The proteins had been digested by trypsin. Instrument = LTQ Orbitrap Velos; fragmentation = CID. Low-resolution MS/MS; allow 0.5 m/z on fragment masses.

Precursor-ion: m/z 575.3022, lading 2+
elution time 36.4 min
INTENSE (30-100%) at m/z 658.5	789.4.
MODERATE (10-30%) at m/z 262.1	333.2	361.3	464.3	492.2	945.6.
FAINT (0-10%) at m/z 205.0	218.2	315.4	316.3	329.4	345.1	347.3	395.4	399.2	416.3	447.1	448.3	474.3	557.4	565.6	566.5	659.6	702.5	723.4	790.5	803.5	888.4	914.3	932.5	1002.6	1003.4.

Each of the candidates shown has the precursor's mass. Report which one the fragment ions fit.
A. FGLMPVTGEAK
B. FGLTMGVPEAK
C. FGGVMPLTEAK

C
Matched b and y ions per candidate: 9 for A, 9 for B and 17 for C.

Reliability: almost certain
Peak identities: 205.0: b2, 218.2: y2, 262.1: b3, 333.2: a4, 347.3: y3, 361.3: b4, 448.3: y4, 464.3: y9-H2O^2+ or a5, 474.3: b5-H2O, 492.2: b5, 566.5: precursor-H2O^2+, 658.5: y6, 659.6: y6 isotope, 702.5: b7, 789.4: y7, 790.5: y7 isotope, 803.5: b8, 888.4: y8, 932.5: b9, 945.6: y9, 1002.6: y10